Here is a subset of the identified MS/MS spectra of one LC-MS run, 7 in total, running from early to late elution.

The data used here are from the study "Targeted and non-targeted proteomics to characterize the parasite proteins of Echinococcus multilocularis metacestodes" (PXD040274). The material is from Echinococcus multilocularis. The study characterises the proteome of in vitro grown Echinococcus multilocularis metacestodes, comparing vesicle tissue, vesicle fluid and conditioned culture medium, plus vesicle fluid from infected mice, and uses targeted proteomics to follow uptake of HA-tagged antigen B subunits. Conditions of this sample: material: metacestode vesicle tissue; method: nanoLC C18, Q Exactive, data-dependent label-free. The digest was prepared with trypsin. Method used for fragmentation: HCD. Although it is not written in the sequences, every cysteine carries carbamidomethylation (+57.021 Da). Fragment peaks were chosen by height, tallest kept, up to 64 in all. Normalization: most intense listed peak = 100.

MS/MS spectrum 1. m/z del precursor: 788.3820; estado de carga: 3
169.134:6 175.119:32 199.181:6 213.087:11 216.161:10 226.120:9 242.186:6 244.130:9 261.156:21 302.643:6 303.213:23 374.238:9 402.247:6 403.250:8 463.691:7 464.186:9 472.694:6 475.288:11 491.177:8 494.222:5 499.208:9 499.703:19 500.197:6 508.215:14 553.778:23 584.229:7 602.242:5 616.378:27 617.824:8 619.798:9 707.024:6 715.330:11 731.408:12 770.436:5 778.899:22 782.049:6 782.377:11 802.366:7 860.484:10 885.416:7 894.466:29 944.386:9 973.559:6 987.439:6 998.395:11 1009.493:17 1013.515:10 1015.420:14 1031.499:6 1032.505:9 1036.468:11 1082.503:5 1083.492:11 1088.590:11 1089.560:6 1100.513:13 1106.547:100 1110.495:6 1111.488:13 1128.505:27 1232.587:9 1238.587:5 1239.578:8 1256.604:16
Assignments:
175.119,y1
213.087,int PD
242.186,int LK
303.213,y2
463.691,b7-H2O^2
464.186,b7-NH3^2
472.694,b7^2
491.177,int PDYD
499.208,b8-H2O^2
499.703,b8-NH3^2
508.215,b8^2
553.778,y9^2
616.378,y5
617.824,y10^2
619.798,b10-H2O^2
707.024,y17^3
731.408,y6
782.049,precursor-H2O^3
782.377,precursor-NH3^3
894.466,y7
944.386,b7
998.395,b8-NH3
1009.493,y8
1015.420,b8
1100.513,a9
1106.547,y9
1110.495,b9-H2O
1111.488,b9-NH3
1128.505,b9
1238.587,b10-H2O
1239.578,b10-NH3
1256.604,b10
Proposed peptides:
  QDHDRYEALKPDYDALEKR at M+1 (90%)
Monoisotopic mass: 2361.1349 Da
Taxon: Echinococcus multilocularis
Measured neutral mass: 2362.124 Da (M+1 peak)

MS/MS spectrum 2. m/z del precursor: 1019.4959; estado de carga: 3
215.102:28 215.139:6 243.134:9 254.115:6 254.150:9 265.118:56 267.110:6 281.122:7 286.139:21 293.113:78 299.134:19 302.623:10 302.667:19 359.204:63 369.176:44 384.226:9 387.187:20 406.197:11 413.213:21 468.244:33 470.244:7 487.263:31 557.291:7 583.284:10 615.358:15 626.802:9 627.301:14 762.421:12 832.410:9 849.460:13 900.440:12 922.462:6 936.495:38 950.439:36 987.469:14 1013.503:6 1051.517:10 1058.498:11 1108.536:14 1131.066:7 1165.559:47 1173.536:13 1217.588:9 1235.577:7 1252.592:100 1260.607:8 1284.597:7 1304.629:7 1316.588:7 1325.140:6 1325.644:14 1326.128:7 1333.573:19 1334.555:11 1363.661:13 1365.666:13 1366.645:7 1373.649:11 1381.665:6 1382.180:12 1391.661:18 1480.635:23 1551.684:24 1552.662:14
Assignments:
215.139,int EI-CO
243.134,int EI
265.118,a2
281.122,int PSN-H2O
293.113,b2
299.134,int PSN
359.204,y3
406.197,b3
487.263,y4
583.284,y11^2
615.358,y5
626.802,y12^2
627.301,y12^2 iso1
762.421,y6
832.410,y16^2
849.460,y7
936.495,y8
950.439,b7
1051.517,y9
1108.536,y10
1131.066,y22^2
1165.559,y11
1217.588,b10
1235.577,y12-NH3
1252.592,y12
1260.607,y24^2
1284.597,b24^2
1304.629,b11
1325.140,y25^2
1325.644,y25^2 iso1
1363.661,a12
1365.666,y13
1373.649,b12-H2O
1391.661,b12
Proposed peptides:
  YEIECVRPGLSSPSNISGGDSSFKQPSR at M+2 (99%)
Monoisotopic mass: 3053.4513 Da
Taxon: Echinococcus multilocularis
Measured neutral mass: 3055.466 Da (M+2 peak)

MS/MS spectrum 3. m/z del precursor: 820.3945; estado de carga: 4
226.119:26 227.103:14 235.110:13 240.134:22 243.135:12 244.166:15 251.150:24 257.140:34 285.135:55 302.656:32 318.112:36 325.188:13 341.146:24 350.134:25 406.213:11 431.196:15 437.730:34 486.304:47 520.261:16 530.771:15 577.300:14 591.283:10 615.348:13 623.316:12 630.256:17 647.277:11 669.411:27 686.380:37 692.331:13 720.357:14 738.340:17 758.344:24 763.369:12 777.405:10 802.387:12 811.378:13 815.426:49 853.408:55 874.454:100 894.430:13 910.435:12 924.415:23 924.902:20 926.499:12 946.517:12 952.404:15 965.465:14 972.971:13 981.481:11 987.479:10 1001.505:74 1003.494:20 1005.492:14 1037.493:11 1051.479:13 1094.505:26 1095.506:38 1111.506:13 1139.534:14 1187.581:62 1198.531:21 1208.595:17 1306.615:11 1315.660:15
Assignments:
257.140,a2
285.135,b2
486.304,y4
577.300,y14^3
615.348,y5
630.256,b5
686.380,y6
758.344,b6
815.426,y7
924.415,b17^2
972.971,y17^2
1001.505,y8
1037.493,y18^2
1187.581,y9
1315.660,y10
Proposed peptides:
  HFSEEKPISFESAGADDIKWWEAEPITR at M+3 (90%)
Monoisotopic mass: 3274.5571 Da
Taxon: Echinococcus multilocularis
Measured neutral mass: 3277.549 Da (M+3 peak)

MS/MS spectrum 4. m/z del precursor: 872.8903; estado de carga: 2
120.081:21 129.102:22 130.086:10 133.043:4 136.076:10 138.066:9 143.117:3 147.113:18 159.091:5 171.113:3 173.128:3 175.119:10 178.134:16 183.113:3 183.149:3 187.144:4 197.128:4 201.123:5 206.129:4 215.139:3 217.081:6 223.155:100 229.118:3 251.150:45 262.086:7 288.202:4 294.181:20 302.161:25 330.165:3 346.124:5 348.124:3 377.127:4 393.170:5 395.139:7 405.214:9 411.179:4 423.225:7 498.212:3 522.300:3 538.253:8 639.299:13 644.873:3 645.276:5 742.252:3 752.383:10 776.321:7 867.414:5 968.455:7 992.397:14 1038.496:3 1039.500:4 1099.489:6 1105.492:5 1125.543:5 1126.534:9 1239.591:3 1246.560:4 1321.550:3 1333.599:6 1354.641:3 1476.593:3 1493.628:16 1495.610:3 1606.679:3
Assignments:
120.081,Imm-F
129.102,y1-H2O
130.086,y1-NH3
133.043,Imm-C(cam)
147.113,y1
187.144,int IT-CO
197.128,int IT-H2O
201.123,int DI-CO
215.139,int IT
217.081,int TD
223.155,a2
229.118,int DI
251.150,b2
294.181,y2
330.165,int TDI
346.124,int TDE
348.124,int MTD
377.127,int CSF-H2O
393.170,b3-H2O
395.139,int CSF
405.214,y3-H2O
411.179,b3
423.225,y3
498.212,b4
538.253,y4
639.299,y5
645.276,b5
752.383,y6
776.321,b6
867.414,y7
968.455,y8
992.397,b8
1099.489,y9
1105.492,b9
1246.560,y10
1321.550,b11
1333.599,y11
1476.593,y12-NH3
1493.628,y12
Proposed peptides:
  HICSFMTDITDEFK at M+1 (99%)
Monoisotopic mass: 1742.7644 Da
Taxon: Echinococcus multilocularis
Measured neutral mass: 1743.766 Da (M+1 peak)

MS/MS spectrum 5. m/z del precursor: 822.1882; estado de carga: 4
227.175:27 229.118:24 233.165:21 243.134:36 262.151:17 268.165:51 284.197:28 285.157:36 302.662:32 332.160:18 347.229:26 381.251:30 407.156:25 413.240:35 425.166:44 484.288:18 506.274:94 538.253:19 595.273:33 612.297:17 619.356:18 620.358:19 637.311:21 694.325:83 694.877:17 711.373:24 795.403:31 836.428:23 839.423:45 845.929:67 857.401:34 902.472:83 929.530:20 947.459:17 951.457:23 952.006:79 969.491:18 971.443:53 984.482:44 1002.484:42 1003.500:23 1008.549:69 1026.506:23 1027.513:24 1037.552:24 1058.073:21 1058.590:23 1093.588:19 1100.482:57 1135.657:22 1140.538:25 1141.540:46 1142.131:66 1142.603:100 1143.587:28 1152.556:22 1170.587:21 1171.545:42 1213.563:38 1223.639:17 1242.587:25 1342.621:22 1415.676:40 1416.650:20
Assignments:
268.165,int PAV
284.197,int AVL
285.157,a3
332.160,int YPA
347.229,y3
381.251,int PAVL
425.166,b4-NH3
484.288,y4
538.253,b5-NH3
595.273,b6-NH3
612.297,b6
711.373,b7
795.403,y14^2
839.423,b8
845.929,y15^2
902.472,y16^2
952.006,y17^2
984.482,b9-H2O
1002.484,b9
1008.549,y18^2
1058.073,y19^2
1093.588,y20^2
1135.657,y10
1142.131,y21^2
1152.556,b11-H2O
1170.587,b11
1223.639,y22^2
Proposed peptides:
  QPSELGVQYPAVLVLTSDHDDRVAPLHSLK at M+1 (90%)
Monoisotopic mass: 3283.7201 Da
Taxon: Echinococcus multilocularis
Measured neutral mass: 3284.724 Da (M+1 peak)

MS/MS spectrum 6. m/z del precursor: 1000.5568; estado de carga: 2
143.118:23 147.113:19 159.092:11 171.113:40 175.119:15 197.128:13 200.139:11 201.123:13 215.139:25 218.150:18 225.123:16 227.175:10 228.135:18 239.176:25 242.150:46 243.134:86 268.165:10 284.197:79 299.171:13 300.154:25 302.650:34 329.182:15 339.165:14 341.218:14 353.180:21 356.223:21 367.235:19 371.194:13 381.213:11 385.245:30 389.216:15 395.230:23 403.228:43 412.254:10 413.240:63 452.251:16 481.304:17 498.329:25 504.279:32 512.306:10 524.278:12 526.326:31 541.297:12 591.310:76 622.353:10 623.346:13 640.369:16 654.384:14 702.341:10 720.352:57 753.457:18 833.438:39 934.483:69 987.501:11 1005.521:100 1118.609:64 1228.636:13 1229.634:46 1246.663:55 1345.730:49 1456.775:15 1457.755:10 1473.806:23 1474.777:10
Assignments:
143.118,a2
147.113,y1
171.113,b2
197.128,int TL-H2O
200.139,y2-H2O
201.123,y2-NH3
215.139,int TL
218.150,y2
225.123,int LE-H2O
227.175,int LL
228.135,int QV
242.150,int LQ
243.134,int LE
284.197,b3
329.182,y3-NH3
341.218,int LQV
353.180,int ELQ-H2O
371.194,int ELQ
385.245,a4
395.230,b4-H2O
403.228,y4
412.254,int VQLA
413.240,b4
498.329,a5
504.279,y5
526.326,b5
591.310,y6
654.384,b6
702.341,y7-H2O
720.352,y7
753.457,b7
833.438,y8
934.483,y9
1005.521,y10
1118.609,y11
1229.634,y12-NH3
1246.663,y12
1345.730,y13
1456.775,y14-NH3
Proposed peptides:
  GLLELQVQLATLESTGQAK at M+1 (99%)
Monoisotopic mass: 1998.0997 Da
Taxon: Echinococcus multilocularis
Measured neutral mass: 1999.099 Da (M+1 peak)

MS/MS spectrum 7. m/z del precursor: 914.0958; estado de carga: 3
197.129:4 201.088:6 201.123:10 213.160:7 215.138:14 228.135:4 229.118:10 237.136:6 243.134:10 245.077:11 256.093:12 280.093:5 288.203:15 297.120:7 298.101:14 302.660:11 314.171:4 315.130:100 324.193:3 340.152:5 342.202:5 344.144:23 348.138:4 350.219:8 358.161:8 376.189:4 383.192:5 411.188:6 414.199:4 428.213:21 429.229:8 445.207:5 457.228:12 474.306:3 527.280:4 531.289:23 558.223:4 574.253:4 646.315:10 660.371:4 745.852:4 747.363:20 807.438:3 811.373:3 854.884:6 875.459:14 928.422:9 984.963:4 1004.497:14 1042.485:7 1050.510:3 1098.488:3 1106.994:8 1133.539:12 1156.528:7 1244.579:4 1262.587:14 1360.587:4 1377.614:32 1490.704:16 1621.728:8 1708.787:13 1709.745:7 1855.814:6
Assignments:
201.088,int AE
201.123,int VE-CO
213.160,int IV
215.138,int EI-CO
229.118,int VE
243.134,int EI
245.077,int ED
288.203,y2
297.120,b3-H2O
298.101,b3-NH3
314.171,int AEI
315.130,b3
324.193,int EIV-H2O
340.152,int EDI-H2O
342.202,int EIV
344.144,int VED
358.161,int EDI
376.189,int DIF
411.188,b4-NH3
428.213,b4
429.229,y7-H2O^2
457.228,int IVED
527.280,b5
531.289,y4
646.315,y5
745.852,y12^2
747.363,y6
811.373,y13^2
854.884,y14^2
875.459,y7
928.422,y15^2
984.963,y16^2
1004.497,y8
1042.485,y17^2
1098.488,y18-NH3^2
1106.994,y18^2
1133.539,y9
1156.528,y19^2
1244.579,y10-H2O
1262.587,y10
1360.587,y11-NH3
1377.614,y11
1490.704,y12
1621.728,y13
1708.787,y14
Proposed peptides:
  NAEIVEDIFSMIDEEEKTDNELR at M+1 (99%)
Monoisotopic mass: 2738.2593 Da
Taxon: Echinococcus multilocularis
Measured neutral mass: 2739.266 Da (M+1 peak)